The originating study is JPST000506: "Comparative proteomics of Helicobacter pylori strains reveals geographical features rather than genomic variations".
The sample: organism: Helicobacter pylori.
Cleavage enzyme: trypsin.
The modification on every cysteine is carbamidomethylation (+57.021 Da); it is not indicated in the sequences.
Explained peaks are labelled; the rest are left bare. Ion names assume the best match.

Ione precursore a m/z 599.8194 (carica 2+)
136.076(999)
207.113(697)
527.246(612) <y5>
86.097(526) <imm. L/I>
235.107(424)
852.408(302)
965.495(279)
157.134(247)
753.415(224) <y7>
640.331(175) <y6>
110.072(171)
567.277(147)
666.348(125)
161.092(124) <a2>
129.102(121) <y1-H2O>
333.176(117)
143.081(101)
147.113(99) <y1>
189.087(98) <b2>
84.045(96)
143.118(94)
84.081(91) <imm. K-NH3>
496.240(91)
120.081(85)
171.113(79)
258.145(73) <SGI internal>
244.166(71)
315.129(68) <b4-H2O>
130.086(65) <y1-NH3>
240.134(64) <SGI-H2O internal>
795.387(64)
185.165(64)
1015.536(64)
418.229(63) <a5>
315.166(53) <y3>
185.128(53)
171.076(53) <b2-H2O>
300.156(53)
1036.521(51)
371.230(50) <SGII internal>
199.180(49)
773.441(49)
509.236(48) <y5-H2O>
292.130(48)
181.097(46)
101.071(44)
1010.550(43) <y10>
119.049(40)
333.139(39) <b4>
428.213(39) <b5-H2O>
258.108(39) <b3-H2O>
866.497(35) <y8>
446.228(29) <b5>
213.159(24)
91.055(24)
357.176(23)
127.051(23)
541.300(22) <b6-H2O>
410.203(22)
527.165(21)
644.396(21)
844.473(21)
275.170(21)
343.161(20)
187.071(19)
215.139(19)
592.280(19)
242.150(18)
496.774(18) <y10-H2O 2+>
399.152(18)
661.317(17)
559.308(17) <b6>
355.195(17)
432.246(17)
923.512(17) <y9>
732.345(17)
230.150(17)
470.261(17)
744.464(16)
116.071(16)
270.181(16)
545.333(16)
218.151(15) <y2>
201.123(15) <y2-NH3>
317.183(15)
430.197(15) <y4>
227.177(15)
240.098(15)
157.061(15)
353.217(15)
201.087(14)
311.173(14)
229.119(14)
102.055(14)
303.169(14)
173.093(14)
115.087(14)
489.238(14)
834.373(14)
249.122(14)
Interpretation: TSSGIIIPDN(-17.03)AK (confidence 75%)